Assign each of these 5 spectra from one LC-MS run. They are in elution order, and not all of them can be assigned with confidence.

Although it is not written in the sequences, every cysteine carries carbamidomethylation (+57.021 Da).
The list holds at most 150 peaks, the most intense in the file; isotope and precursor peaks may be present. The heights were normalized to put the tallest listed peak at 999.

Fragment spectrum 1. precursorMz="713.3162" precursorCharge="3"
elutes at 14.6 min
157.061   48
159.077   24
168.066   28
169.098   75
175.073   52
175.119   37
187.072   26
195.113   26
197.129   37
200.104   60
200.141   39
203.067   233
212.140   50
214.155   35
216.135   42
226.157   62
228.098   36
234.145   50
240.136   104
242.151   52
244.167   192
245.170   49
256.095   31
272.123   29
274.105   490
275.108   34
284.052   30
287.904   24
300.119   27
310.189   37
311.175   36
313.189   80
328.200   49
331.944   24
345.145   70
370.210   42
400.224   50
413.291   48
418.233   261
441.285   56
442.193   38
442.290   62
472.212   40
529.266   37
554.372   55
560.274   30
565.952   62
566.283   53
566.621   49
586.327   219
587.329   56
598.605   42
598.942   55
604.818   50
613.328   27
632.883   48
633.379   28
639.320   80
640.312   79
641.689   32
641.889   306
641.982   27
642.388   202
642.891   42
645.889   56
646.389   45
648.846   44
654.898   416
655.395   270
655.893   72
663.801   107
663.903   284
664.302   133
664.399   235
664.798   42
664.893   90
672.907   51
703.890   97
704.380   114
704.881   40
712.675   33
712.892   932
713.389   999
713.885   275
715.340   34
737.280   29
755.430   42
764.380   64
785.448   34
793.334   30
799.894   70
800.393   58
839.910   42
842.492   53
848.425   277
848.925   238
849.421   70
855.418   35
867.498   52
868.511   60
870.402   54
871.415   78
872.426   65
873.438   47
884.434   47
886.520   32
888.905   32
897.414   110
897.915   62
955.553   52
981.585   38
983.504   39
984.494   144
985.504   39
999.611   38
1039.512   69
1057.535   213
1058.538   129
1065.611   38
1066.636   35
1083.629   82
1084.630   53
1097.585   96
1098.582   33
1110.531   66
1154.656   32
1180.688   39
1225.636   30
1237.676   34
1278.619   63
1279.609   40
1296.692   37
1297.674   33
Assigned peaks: a2 = 175.07, b2 = 203.07, y2-H2O = 216.14, y2 = 234.15, AAP internal = 240.14, b3-H2O = 256.10, b3 = 274.11, b3 13C = 275.11, AAPA internal = 311.18, SKP internal = 313.19, b4 = 345.15, y4-H2O = 400.22, y4 = 418.23, b5 = 442.19, y11 2+ = 529.27, y6 = 586.33, y6 13C = 587.33, y16-H3PO4 2+ = 764.38, y17-H3PO4 2+ = 799.89, y17-H3PO4 2+ 13C = 800.39, y18-H3PO4 2+ = 848.43, y18-H3PO4 2+ 13C = 848.93, y18-H3PO4 2+ 13C2 = 849.42, y9-H2O = 855.42, y18-NH3 2+ = 888.91, y18 2+ = 897.41, y18 2+ 13C = 897.92, y11-H2O = 1039.51, y11 = 1057.54, y11 13C = 1058.54
Candidate: SDAAPAAS(ph)DSKPSSAEPAPSSK
ID confidence: 0.50
Other possibilities: SDAAPAASDS(ph)KPSSAEPAPSSK 0.35

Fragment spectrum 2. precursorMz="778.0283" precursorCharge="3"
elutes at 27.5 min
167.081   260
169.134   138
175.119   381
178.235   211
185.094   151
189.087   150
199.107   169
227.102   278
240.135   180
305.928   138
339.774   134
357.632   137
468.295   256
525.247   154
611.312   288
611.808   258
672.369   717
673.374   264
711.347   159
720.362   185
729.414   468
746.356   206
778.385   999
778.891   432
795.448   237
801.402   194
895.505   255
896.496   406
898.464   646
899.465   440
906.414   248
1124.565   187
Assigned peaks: b2 = 189.09, y12 2+ = 611.31, y7 = 672.37, y7 13C = 673.37, b7 = 746.36, y8 = 801.40, y9 = 898.46, y9 13C = 899.47, y11 = 1124.57
Candidate: TSNSVEKT(ph)PSPPEPEPAGTAQK
ID confidence: 0.35
Other possibilities: TSNSVEKTPS(ph)PPEPEPAGTAQK 0.30; TSNS(ph)VEKTPSPPEPEPAGTAQK 0.15

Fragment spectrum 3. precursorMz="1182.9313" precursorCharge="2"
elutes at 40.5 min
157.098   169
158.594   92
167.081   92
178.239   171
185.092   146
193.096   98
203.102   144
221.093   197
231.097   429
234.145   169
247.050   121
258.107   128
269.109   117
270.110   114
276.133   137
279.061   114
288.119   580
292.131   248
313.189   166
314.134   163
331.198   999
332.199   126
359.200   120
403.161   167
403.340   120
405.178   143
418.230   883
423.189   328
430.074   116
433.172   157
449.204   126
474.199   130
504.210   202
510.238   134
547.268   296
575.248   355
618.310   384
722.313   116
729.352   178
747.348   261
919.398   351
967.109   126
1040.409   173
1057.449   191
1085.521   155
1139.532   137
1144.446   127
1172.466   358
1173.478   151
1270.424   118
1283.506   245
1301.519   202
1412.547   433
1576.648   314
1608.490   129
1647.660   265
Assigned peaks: SP-CO internal = 157.10, SP-H2O internal = 167.08, SP internal = 185.09, GY-CO internal = 193.10, a2 = 203.10, GY internal = 221.09, b2 = 231.10, y2 = 234.15, QE internal = 258.11, FQ internal = 276.13, b3 = 288.12, GYA internal = 292.13, y3-H2O = 313.19, ESP internal = 314.13, y3 = 331.20, y3 13C = 332.20, FQE internal = 405.18, y4 = 418.23, b4-H2O = 433.17, b5-H2O = 504.21, y5 = 547.27, b6-H2O = 575.25, y6 = 618.31, b7-H2O = 722.31, y7 = 747.35, y9 = 919.40, y14-NH3 = 1608.49
Candidate: TEGYAAFQEDS(ph)S(ph)GDEAESPSK
ID confidence: 0.95
Other possibilities: none
Formula: C91H135N23O47P2
Precursor mass error: +5.3 ppm
Explained intensity: 59%

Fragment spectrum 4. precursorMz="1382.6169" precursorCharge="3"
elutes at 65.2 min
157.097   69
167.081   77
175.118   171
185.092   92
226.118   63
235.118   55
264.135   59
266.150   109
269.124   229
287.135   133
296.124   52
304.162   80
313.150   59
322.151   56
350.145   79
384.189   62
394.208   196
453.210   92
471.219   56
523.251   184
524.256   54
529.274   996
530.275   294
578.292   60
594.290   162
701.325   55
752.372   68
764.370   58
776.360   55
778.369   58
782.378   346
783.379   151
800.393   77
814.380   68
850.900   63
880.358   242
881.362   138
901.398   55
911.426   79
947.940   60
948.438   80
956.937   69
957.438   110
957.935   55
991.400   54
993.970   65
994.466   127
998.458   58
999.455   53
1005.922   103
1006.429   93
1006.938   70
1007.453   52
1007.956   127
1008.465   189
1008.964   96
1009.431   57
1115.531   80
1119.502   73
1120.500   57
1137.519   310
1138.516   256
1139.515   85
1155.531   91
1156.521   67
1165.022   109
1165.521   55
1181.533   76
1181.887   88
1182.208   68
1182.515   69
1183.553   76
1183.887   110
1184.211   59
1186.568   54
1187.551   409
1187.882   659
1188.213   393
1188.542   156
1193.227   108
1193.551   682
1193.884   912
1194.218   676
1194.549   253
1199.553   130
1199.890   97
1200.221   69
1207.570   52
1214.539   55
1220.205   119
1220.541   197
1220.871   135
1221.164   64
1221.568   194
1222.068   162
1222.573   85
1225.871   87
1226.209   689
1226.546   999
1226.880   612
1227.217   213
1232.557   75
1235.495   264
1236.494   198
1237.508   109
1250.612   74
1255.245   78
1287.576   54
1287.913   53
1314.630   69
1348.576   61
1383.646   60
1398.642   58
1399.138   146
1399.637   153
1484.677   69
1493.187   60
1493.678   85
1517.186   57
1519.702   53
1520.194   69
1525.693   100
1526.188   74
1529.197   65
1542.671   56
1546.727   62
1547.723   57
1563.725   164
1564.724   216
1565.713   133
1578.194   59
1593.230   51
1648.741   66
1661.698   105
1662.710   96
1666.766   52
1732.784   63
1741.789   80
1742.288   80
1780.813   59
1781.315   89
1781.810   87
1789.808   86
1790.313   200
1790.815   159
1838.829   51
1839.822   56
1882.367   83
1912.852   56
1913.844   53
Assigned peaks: y1 = 175.12, PPA internal = 266.15, b3-H2O = 269.12, b3 = 287.14, y2 = 304.16, SQP internal = 313.15, HPS internal = 322.15, PDH internal = 350.15, b4 = 384.19, PPAQ internal = 394.21, b5-H2O = 453.21, b5 = 471.22, PPAQE internal = 523.25, PPAQE internal 13C = 524.26, y4 = 529.27, y4 13C = 530.28, PSPPAQ internal = 578.29, PPAQEA internal = 594.29, y7-H3PO4 = 782.38, y7-H3PO4 13C = 783.38, y15-H3PO4 2+ = 850.90, y7 = 880.36, y7 13C = 881.36, y8-H3PO4 = 911.43, y17-H3PO4 2+ = 956.94, y17-H3PO4 2+ 13C = 957.44, y17-H3PO4 2+ 13C2 = 957.94, y8-H2O = 991.40, y17 2+ = 1005.92, y17 2+ 13C = 1006.43, y17 2+ 13C2 = 1006.94, y18-H3PO4 2+ = 1007.45, y10-H3PO4 = 1137.52, y10-H3PO4 13C = 1138.52, y10-H3PO4 13C2 = 1139.52, y10 = 1235.50, y10 13C = 1236.49, y10 13C2 = 1237.51, y11-H3PO4 = 1250.61, y11 = 1348.58, y14-H3PO4 = 1563.73, y14-H3PO4 13C = 1564.72, y14 = 1661.70, y14 13C = 1662.71, y17-H3PO4 = 1912.85, y17-H3PO4 13C = 1913.84
Candidate: ASQPSPPAQEAGYSTLAQSYTPDHPSELPEEPSS(ph)PQER
ID confidence: 0.70
Other possibilities: ASQPSPPAQEAGYSTLAQSYTPDHPSELPEEPS(ph)SPQER 0.20

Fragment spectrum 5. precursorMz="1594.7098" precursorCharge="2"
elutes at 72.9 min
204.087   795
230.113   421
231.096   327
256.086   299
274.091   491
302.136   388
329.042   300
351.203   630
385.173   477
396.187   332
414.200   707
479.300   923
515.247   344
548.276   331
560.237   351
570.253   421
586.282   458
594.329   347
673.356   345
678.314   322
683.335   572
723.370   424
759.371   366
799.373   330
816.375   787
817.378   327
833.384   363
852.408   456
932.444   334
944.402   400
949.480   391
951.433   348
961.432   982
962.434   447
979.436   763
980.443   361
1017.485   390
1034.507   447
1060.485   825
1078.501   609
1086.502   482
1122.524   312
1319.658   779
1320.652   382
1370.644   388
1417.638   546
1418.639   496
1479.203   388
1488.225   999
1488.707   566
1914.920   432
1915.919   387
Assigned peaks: TQ internal = 230.11, b2 = 231.10, b3 = 302.14, y3 = 351.20, b4-H2O = 385.17, QGLD internal = 414.20, y4 = 479.30, b6-H2O = 570.25, y5 = 594.33, b7-H2O = 683.34, y6 = 723.37, b8 = 816.38, b8 13C = 817.38, y7 = 852.41, b9-H2O = 961.43, b9-H2O 13C = 962.43, b9 = 979.44, b9 13C = 980.44, y9-H2O = 1034.51, b10-H2O = 1060.49, b10 = 1078.50, y12-H3PO4 = 1319.66, y12-H3PO4 13C = 1320.65, b26-H3PO4 2+ = 1370.64, y12 = 1417.64, y12 13C = 1418.64
Candidate: TEATQGLDYVPSAGTIS(ph)PTS(ph)SLEEDKGFK
ID confidence: 0.35
Other possibilities: TEATQGLDYVPSAGTIS(ph)PTSS(ph)LEEDKGFK 0.25; TEATQGLDYVPSAGTIS(ph)PT(ph)SSLEEDKGFK 0.15

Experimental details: The sample was obtained from Mus musculus. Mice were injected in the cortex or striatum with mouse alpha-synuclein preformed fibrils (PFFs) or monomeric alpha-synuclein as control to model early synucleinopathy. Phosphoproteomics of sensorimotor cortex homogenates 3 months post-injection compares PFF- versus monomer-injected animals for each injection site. Experimental condition: strain: C57; material: sensorimotor cortex homogenate; treatment: monomeric alpha-synuclein (control); time: 3 months post-injection; extract: phosphopeptide enrichment (PolyMAC). The protein sample was treated with trypsin for digestion. The mass spectrometer used was Orbitrap Fusion Lumos, with HCD as the fragmentation method.